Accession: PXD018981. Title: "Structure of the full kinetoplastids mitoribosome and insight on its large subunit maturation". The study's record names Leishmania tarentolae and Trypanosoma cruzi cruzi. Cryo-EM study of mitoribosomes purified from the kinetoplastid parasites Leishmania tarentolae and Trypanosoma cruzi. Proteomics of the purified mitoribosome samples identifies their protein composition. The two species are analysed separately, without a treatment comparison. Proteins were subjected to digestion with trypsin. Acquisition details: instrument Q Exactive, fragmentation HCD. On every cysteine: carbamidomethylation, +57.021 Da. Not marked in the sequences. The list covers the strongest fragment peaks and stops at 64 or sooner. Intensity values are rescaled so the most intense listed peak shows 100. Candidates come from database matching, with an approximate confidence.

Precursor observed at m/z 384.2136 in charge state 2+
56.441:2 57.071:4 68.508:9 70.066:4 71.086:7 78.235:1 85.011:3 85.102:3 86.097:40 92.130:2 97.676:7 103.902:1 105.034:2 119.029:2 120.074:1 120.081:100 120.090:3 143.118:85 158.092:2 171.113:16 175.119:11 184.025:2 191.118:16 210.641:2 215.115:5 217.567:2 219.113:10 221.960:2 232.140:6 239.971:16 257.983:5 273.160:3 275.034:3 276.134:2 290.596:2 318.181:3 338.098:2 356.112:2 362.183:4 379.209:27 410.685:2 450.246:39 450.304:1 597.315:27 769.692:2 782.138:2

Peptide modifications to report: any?
None.

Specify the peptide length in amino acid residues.
Its length is 7 residues.

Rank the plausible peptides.
GLFAFGR
Probability: 99%
Other candidates: n/a

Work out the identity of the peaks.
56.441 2 unassigned
57.071 4 unassigned
68.508 9 unassigned
70.066 4 unassigned
71.086 7 unassigned
78.235 1 unassigned
85.011 3 unassigned
85.102 3 unassigned
86.097 40 imm L/I
92.130 2 unassigned
97.676 7 unassigned
103.902 1 unassigned
105.034 2 unassigned
119.029 2 unassigned
120.074 1 unassigned
120.081 100 imm F
120.090 3 unassigned
143.118 85 a(2)
158.092 2 y(1)-NH3
171.113 16 b(2)
175.119 11 y(1)
184.025 2 unassigned
191.118 16 internal-FA-CO
210.641 2 unassigned
215.115 5 y(2)-NH3
217.567 2 unassigned
219.113 10 internal-FA
221.960 2 unassigned
232.140 6 y(2)
239.971 16 unassigned
257.983 5 unassigned
273.160 3 unassigned
275.034 3 unassigned
276.134 2 internal-AFG
290.596 2 unassigned
318.181 3 b(3)
338.098 2 unassigned
356.112 2 unassigned
362.183 4 y(3)-NH3
379.209 27 y(3)
410.685 2 unassigned
450.246 39 y(4)
450.304 1 unassigned
597.315 27 y(5)
769.692 2 unassigned
782.138 2 unassigned

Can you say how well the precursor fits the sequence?
Against the calculated m/z of 384.2136, the error is 0.0 ppm.

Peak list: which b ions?
b2 and b3.

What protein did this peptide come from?
rRNA adenine N(6)-methyltransferase (LtaPh_3508900, A0A640KTY2, Leishmania tarentolae), residues 454 to 460.

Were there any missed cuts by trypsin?
Count: 0.